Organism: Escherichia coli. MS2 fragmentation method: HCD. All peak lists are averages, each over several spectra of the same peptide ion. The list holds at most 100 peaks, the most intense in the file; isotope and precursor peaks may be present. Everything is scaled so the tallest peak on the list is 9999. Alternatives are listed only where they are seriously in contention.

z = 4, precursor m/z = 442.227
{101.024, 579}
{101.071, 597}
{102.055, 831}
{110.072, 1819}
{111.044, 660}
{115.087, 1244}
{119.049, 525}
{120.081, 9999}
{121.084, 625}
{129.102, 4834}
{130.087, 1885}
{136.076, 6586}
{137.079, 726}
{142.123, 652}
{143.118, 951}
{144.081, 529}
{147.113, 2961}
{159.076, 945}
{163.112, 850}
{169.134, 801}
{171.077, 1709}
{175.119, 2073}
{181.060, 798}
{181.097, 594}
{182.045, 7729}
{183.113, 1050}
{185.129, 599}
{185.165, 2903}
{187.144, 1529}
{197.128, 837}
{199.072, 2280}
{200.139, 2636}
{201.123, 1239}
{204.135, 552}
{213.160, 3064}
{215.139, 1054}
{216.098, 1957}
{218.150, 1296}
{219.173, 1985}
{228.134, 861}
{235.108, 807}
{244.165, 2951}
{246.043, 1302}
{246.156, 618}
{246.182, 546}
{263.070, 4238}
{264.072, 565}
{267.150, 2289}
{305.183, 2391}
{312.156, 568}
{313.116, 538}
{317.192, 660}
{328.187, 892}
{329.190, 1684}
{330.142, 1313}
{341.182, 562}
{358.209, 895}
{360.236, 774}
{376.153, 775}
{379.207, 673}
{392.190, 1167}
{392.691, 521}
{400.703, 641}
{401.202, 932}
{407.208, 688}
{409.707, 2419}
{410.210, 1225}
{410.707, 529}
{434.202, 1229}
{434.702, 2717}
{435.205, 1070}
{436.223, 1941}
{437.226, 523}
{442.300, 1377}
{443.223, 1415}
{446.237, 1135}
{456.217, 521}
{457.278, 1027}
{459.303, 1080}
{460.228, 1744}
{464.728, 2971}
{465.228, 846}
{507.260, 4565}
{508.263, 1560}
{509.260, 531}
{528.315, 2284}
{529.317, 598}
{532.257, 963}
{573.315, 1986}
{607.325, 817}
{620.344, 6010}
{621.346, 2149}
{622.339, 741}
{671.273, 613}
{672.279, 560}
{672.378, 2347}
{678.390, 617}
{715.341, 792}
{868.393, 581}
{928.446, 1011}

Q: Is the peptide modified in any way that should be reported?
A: No reportable modification.

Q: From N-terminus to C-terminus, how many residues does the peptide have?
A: The peptide is 15 residues long.

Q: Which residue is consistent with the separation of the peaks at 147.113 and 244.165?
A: Gap of 97.052 observed, consistent with residue mass 97.053 for proline (P).

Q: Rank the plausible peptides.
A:
* KRLENGDDYFAVNPK, confident

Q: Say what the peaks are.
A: imm E 102.06; imm F 120.08; imm F M+1 121.08; y1-H2O 129.10; y1-NH3 130.09; imm Y 136.08; imm Y M+1 137.08; y1 147.11; y2 244.17; y3-NH3 341.18; y3 358.21; y14++++ 410.21; b8-NH3++ 456.22; y4 457.28; b8++ 464.73; b8++ M+1 465.23; y5 528.32; y5 M+1 529.32; b8 928.45